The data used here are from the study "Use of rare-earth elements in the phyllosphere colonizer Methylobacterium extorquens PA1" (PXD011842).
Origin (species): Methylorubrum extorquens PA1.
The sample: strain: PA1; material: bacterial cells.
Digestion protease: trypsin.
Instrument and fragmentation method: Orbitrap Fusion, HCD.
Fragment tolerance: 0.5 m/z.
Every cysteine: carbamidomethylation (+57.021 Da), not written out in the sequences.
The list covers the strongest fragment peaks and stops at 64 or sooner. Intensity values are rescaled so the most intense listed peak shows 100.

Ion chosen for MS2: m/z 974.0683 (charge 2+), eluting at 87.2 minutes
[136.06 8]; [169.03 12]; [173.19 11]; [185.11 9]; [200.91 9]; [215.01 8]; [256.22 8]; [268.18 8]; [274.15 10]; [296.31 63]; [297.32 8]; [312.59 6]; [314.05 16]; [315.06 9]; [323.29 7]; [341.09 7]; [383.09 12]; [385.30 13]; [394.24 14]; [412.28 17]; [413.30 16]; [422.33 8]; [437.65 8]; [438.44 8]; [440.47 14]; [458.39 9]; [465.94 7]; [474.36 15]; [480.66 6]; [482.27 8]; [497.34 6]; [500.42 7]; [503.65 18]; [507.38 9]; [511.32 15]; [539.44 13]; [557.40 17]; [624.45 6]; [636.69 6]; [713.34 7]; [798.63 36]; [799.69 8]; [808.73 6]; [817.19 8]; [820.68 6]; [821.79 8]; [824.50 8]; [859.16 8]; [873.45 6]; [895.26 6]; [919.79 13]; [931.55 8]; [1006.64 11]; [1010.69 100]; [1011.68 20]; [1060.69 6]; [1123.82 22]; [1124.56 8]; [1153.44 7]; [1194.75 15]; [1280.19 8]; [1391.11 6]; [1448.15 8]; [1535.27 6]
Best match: VTLVSGPVAIPDPAGVTVVR, 99%
Modifications: none
Elemental formula: C88H151N23O26
Calculated mass: 1946.1201 Da
Error: +1.0 ppm
Share of listed intensity explained: 54%
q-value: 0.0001
Source protein: DNA/pantothenate metabolism flavoprotein C-terminal domain-containing protein (TK0001_1560, A0A2N9ALM4)
Location: 46-65
Taxon: Methylorubrum extorquens
Neutral mass: 1946.122 Da
Order not shown by the fragments: V1-T2, V4-S5, P7-V8, P11-D12, P13-V16, T17-V18, V19-R20
Peaks accounted for:
- 173.19: a2+
- 200.91: b2+
- 256.22: y2-H2O+
- 274.15: y2+
- 296.31: b3-H2O+
- 314.05: b3+
- 385.30: a4+
- 474.36: y4+
- 482.27: b5-H2O+
- 500.42: b5+
- 539.44: b6-H2O+
- 557.40: b6+
- 798.63: y8+
- 799.69: y8+ M+1
- 808.73: y17-H2O++
- 824.50: b9+
- 919.79: b10-H2O+
- 1006.64: a11+
- 1010.69: y10+
- 1011.68: y10+ M+1
- 1123.82: y11+
- 1194.75: y12+